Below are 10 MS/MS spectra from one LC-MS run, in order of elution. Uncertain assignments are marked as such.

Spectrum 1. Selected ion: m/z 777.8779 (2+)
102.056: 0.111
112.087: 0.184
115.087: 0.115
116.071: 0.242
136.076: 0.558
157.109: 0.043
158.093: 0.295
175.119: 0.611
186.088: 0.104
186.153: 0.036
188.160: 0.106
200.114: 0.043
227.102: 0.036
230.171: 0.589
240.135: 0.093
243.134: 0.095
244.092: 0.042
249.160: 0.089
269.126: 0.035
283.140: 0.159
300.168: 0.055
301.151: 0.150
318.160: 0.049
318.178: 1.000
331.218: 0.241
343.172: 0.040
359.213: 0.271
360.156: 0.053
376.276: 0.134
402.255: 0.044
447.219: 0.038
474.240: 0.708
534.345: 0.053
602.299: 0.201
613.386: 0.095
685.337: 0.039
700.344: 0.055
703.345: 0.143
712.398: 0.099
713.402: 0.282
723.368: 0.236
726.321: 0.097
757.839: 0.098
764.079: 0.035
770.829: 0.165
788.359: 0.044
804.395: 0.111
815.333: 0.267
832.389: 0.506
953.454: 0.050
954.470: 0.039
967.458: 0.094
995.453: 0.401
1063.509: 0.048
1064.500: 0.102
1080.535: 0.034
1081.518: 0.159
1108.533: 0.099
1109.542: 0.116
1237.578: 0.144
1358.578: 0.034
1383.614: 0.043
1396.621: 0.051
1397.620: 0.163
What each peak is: 175.12 y1, 318.18 y2, 447.22 y3, 723.37 y5, 953.45 y7, 1081.52 y8, 359.21 b1, 474.24 b2, 602.30 b3, 703.35 b4, 832.39 b5, 995.45 b6, 1108.53 b7, 1237.58 b8, 157.11 y1-18, 158.09 y1-17, 300.17 y2-18, 301.15 y2-17, 1063.51 y8-18, 685.34 b4-18, 331.22 a1, 804.40 a5, 967.46 a6, 1080.54 a7, 243.13 internal LE, 244.09 internal DQ, 102.06 immonium E, 112.09 immonium R-17, 136.08 immonium Y, 230.17 cleaved tag, 1109.54 b7 isotope
Matches:
1. (+229.16)-EDQTEYLEE(+14.02)R	good, 90%
Monoisotopic mass: 1553.7412 Da
Explained intensity: 70%
Residues whose order the peaks leave open: none

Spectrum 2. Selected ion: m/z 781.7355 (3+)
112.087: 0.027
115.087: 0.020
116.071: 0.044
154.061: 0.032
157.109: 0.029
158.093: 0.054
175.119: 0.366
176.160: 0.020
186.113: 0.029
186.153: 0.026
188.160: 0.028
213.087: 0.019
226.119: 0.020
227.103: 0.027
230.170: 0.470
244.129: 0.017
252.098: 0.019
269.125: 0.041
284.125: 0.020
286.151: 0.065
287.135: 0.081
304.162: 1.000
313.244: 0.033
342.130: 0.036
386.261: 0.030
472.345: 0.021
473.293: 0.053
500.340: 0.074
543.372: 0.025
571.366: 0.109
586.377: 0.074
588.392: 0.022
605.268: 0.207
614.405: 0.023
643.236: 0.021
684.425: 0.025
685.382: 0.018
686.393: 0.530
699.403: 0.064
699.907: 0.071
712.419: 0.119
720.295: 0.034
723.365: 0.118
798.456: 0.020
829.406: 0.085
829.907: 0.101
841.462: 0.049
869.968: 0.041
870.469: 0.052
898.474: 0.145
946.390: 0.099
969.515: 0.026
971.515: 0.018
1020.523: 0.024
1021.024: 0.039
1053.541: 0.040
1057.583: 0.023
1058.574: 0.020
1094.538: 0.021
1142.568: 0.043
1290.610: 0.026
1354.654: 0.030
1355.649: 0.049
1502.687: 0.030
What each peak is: 175.12 y1, 304.16 y2, 605.27 y4, 720.30 y5, 946.39 y7, 723.37 y10^2, 829.41 y12^2, 571.37 b2, 686.39 b3, 898.47 b5, 969.52 b6, 699.40 b8^2, 869.97 b11^2, 1020.52 b13^2, 157.11 y1-18, 158.09 y1-17, 286.15 y2-18, 287.14 y2-17, 543.37 a2, 213.09 internal DP, 227.10 internal PE, 284.13 internal PDA, 342.13 internal PED, 500.34 internal AAK(+229.16), 643.24 internal PEDWD, 712.42 internal PDAAK(+229.16), 112.09 immonium R-17, 230.17 cleaved tag, 699.91 b8^2 isotope, 829.91 y12^2 isotope, 870.47 b11^2 isotope, 1021.02 b13^2 isotope
Matches:
1. (+229.16)-IK(+100.02)DPDAAK(+229.16)PEDWDER	good, 90%
Monoisotopic mass: 2342.1796 Da
Explained intensity: 81%
Source protein: Calreticulin (Calr, P14211)
Residues whose order the peaks leave open: I1-K2, P4-D5, A7-K8, P9-E10, W12-D13

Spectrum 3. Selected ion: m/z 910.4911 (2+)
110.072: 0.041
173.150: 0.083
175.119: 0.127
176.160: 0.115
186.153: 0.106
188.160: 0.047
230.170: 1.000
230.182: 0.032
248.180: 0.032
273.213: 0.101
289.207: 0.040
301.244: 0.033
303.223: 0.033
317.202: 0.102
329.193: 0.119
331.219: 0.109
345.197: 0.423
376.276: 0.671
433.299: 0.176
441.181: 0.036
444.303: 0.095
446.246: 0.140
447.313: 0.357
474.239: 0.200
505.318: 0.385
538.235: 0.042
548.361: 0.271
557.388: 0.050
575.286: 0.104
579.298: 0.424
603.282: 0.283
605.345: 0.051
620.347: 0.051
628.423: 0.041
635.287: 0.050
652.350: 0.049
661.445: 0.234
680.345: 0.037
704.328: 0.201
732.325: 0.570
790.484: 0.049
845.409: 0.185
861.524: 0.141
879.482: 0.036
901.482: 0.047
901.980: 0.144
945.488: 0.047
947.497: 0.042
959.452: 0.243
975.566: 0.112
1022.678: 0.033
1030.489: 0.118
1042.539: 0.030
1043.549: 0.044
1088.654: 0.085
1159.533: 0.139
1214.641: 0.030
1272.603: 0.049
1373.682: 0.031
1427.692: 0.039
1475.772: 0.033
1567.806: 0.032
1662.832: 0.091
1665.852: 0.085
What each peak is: 376.28 y1, 447.31 y2, 548.36 y3, 661.45 y4, 790.48 y5, 861.52 y6, 975.57 y7, 1088.65 y8, 1475.77 y11, 345.20 b1, 474.24 b2, 603.28 b3, 732.33 b4, 845.41 b5, 959.45 b6, 1030.49 b7, 1159.53 b8, 317.20 a1, 446.25 a2, 575.29 a3, 704.33 a4, 901.48 precursor-18^2, 901.98 precursor-17^2, 230.17 cleaved tag
Matches:
1. (+229.16)-DEEEINAELTAK(+229.16)	firm, 99%
Monoisotopic mass: 1818.9617 Da
Explained intensity: 65%
Residues whose order the peaks leave open: none

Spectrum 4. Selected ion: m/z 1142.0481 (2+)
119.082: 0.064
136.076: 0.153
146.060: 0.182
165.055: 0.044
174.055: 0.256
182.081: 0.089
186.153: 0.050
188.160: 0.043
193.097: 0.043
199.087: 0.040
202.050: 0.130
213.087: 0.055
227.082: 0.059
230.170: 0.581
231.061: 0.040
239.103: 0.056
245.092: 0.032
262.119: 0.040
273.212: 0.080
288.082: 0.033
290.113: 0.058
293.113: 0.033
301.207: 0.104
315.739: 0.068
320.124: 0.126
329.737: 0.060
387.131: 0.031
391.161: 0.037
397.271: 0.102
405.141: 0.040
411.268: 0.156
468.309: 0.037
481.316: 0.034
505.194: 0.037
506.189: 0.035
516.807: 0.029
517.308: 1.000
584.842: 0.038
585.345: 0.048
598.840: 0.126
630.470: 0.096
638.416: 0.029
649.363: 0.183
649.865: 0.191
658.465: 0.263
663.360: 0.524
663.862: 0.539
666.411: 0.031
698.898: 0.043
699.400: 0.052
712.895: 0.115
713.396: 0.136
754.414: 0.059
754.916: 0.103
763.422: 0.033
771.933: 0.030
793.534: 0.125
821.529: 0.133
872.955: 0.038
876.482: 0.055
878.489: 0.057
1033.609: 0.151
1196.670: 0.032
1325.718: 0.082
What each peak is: 182.08 y1, 239.10 y2, 301.21 b1, 658.47 b2, 821.53 b3, 1033.61 b5, 1196.67 b6, 1325.72 b7, 663.36 b7^2, 712.90 b8^2, 763.42 b9^2, 754.41 b9-18^2, 273.21 a1, 630.47 a2, 793.53 a3, 288.08 internal DDG, 391.16 internal TW(+31.99)A, 405.14 internal W(+31.99)AD, 505.19 internal PDYE, 506.19 internal TW(+31.99)AD, 136.08 immonium Y, 230.17 cleaved tag, 663.86 b7^2 isotope, 713.40 b8^2 isotope, 754.92 b9-18^2 isotope
Matches:
1. (+229.16)-AK(+229.16)YPDYEVTW(+31.99)ADDGY	good, 85%
2. anything else	speculative, 15%
Monoisotopic mass: 2282.0785 Da
Explained intensity: 49%
Source protein: 14 kDa phosphohistidine phosphatase (Phpt1, Q9DAK9)
Residues whose order the peaks leave open: P4-D5, W10-D13

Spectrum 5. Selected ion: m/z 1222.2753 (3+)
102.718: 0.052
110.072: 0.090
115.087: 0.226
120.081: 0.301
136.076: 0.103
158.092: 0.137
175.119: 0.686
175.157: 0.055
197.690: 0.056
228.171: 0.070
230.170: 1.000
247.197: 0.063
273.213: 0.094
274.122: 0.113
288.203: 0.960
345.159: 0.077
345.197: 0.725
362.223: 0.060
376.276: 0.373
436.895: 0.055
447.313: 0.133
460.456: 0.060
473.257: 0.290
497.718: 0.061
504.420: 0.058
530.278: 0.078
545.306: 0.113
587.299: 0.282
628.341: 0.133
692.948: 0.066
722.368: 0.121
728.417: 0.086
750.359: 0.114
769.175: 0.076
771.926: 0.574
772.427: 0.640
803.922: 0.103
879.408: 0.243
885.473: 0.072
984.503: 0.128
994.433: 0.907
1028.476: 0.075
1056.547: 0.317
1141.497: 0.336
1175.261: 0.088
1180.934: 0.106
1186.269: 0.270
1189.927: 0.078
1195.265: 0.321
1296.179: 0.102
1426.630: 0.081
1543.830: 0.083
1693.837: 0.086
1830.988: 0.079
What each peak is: 175.12 y1, 288.20 y2, 545.31 y5, 803.92 y13^2, 984.50 y16^2, 345.20 b1, 473.26 b2, 530.28 b3, 587.30 b4, 750.36 b5, 879.41 b6, 994.43 b7, 1141.50 b8, 1426.63 b11, 158.09 y1-17, 628.34 y6-64, 1056.55 y11-64, 771.93 y13-64^2, 722.37 a5, 120.08 immonium F, 136.08 immonium Y, 230.17 cleaved tag, 772.43 y13-64^2 isotope
Matches:
1. (+229.16)-DQGGYEDFVEGLRVFDK(+229.16)EGNGTVM(+15.99)GAELR at M+2	tentative, 50%
2. (+229.16)-DQGGYEDFVEGLRVFDK(+229.16)EGN(+0.98)GTVM(+15.99)GAELR at M+1	tentative, 45%
Source protein: Myosin light chain 1/3, skeletal muscle isoform (Myl1, P05977)

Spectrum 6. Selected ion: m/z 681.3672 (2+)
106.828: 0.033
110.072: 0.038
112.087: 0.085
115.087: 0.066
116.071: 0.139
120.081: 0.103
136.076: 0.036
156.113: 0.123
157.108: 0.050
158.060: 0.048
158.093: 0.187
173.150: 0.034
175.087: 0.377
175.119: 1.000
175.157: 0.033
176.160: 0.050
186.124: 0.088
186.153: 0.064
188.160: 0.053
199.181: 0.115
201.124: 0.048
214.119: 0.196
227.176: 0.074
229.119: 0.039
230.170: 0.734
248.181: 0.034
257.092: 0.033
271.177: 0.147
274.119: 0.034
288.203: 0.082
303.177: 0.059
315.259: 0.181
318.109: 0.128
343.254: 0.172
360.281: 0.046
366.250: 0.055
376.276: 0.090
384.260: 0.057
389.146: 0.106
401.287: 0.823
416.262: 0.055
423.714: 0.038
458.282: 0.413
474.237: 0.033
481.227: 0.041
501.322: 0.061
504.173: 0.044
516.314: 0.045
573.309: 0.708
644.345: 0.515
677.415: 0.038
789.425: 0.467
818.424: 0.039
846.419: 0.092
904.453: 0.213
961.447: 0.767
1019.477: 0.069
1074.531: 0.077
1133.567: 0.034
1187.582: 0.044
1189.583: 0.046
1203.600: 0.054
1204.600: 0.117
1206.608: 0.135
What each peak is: 175.12 y1, 288.20 y2, 401.29 y3, 516.31 y4, 789.43 y6, 904.45 y7, 1019.48 y8, 343.25 b1, 458.28 b2, 573.31 b3, 644.35 b4, 846.42 b5, 961.45 b6, 1074.53 b7, 157.11 y1-18, 158.09 y1-17, 271.18 y2-17, 384.26 y3-17, 315.26 a1, 818.42 a5, 199.18 internal LL-28, 201.12 internal DL-28, 227.18 internal LL, 229.12 internal DL, 274.12 internal AW(+15.99), 318.11 internal W(+15.99)D, 389.15 internal DAW(+15.99), 504.17 internal DDAW(+15.99), 112.09 immonium R-17, 230.17 cleaved tag
Matches:
1. (+229.16)-LDDAW(+15.99)DLLR	good, 90%
Monoisotopic mass: 1360.7190 Da
Explained intensity: 75%
Source protein: Laminin subunit alpha-2 (Lama2, Q60675)
Residues whose order the peaks leave open: none

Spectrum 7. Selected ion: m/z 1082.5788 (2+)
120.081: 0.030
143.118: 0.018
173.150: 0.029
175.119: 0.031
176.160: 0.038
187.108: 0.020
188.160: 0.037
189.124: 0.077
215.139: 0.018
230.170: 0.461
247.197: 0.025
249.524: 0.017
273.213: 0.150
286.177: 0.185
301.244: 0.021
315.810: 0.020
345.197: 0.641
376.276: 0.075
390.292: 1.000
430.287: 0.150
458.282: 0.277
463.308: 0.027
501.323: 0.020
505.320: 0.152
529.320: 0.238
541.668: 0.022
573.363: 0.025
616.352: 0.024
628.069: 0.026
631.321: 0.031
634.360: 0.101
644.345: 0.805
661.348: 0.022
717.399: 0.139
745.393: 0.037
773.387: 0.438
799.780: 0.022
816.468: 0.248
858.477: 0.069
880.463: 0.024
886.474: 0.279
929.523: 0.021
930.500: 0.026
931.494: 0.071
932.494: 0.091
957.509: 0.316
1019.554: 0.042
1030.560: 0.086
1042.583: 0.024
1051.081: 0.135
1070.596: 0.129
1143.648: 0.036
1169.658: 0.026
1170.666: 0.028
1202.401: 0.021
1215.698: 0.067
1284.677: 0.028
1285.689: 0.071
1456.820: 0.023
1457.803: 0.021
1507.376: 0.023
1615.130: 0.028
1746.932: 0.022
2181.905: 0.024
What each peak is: none made
Matches: no peptide assigned

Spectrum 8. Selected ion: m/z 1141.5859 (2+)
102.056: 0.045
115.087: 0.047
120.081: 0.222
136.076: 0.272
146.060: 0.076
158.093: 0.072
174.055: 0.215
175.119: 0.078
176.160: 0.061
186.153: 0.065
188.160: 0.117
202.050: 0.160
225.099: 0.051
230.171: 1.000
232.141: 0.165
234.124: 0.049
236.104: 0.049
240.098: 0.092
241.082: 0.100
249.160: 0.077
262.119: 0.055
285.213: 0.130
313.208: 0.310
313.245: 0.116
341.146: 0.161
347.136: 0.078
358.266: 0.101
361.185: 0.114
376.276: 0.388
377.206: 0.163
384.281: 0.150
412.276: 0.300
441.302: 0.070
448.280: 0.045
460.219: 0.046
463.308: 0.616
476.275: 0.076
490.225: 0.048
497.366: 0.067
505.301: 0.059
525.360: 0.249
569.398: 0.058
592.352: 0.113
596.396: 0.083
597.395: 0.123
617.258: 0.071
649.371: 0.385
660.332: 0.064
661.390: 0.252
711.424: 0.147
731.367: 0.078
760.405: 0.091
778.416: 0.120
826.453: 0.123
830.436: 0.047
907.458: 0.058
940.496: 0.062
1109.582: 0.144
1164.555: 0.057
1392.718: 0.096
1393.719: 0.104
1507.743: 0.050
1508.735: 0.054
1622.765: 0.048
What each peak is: 175.12 y1, 232.14 y2, 361.19 y3, 490.23 y4, 660.33 y6, 731.37 y7, 830.44 y8, 1392.72 y13, 1507.74 y14, 1622.77 y15, 377.21 b1, 476.28 b2, 158.09 y1-17, 412.28 b2-64, 525.36 b3-64, 596.40 b4-64, 711.42 b5-64, 826.45 b6-64, 940.50 b7-64, 448.28 a2, 1109.58 precursor-64^2, 102.06 immonium E, 120.08 immonium F, 230.17 cleaved tag, 1393.72 y13 isotope, 1508.74 y14 isotope
Matches:
1. (+229.16)-M(+15.99)VLADDNFSTIVAAVEEGR	firm, 99%
Monoisotopic mass: 2281.1463 Da
Explained intensity: 42%
Residues whose order the peaks leave open: L3-A4, N7-I11, A14-V15

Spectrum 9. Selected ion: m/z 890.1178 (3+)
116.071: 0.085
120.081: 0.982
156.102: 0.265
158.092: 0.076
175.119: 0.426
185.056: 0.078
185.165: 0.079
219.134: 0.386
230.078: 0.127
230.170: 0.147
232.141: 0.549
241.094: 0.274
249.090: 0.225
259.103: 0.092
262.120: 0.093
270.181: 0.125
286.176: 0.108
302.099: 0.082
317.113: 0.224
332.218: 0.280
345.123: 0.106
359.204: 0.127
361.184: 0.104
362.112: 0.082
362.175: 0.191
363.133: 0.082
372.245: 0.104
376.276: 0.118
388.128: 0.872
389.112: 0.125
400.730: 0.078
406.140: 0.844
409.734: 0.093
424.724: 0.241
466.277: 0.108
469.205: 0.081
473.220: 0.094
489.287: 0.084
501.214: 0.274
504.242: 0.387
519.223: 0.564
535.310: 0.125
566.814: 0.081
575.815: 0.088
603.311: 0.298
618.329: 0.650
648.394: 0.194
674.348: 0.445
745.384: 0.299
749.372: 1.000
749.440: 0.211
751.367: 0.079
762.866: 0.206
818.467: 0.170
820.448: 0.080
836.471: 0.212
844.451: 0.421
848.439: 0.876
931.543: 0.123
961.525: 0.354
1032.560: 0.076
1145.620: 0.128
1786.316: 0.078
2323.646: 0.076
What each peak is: 175.12 y1, 232.14 y2, 361.18 y3, 504.24 y4, 603.31 y5, 674.35 y6, 745.38 y7, 844.45 y8, 1145.62 y11, 489.29 b3, 618.33 b4, 749.37 b5, 848.44 b6, 961.53 b7, 1032.56 b8, 158.09 y1-17, 820.45 a6, 230.08 internal DN, 262.12 internal NF, 302.10 internal ADD, 120.08 immonium F, 230.17 cleaved tag
Matches:
1. (+229.16)-TASEMVLADDNFSTIVAAVE(+14.02)EGR	good, 85%
2. (+229.16)-TASEMVLADDNFSTIVAAVEE(+14.02)GR	speculative, 5%
Monoisotopic mass: 2667.3265 Da
Explained intensity: 49%
Residues whose order the peaks leave open: T1-S3, D9-F12, S13-I15

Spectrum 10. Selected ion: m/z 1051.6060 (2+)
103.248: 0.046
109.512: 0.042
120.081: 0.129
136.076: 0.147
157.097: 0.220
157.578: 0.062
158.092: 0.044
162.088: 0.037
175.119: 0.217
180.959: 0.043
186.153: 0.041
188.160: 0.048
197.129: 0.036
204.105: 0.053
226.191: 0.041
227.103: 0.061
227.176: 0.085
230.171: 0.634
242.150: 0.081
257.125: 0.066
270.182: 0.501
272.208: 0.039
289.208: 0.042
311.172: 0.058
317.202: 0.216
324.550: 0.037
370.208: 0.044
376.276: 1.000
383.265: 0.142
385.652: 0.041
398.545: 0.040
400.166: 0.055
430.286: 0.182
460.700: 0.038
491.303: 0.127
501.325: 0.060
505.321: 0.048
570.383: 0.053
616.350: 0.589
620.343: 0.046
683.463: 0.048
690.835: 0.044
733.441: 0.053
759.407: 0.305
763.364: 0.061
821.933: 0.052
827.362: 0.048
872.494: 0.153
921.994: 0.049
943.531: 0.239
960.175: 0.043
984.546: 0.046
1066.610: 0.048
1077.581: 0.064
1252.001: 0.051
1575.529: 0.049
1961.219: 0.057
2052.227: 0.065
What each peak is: 376.28 y1, 491.30 y2, 620.34 y3, 317.20 b1, 430.29 b2, 501.33 b3, 616.35 b4, 759.41 b5, 872.49 b6, 943.53 b7, 289.21 a1, 230.17 cleaved tag
Matches:
1. (+229.16)-SLADE(+14.02)LALVDVLEDK(+229.16)	good, 90%
Monoisotopic mass: 2101.1924 Da
Explained intensity: 52%
Source protein: L-lactate dehydrogenase B chain (Ldhb, P16125)
Residues whose order the peaks leave open: L8-L12

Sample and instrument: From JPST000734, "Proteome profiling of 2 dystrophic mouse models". Organism(s): Mus musculus. Conditions of this sample: strain: C57BL/6 background; material: tibialis anterior muscle; health: mixed: healthy and Duchenne muscular dystrophy models; time: 80 weeks of age; multiplexed genotypes: wild type, mdx, mdx52 (3 mice each); fraction: IEF fraction 10. Proteolysis: trypsin. Spectra from Q Exactive, fragmentation method HCD.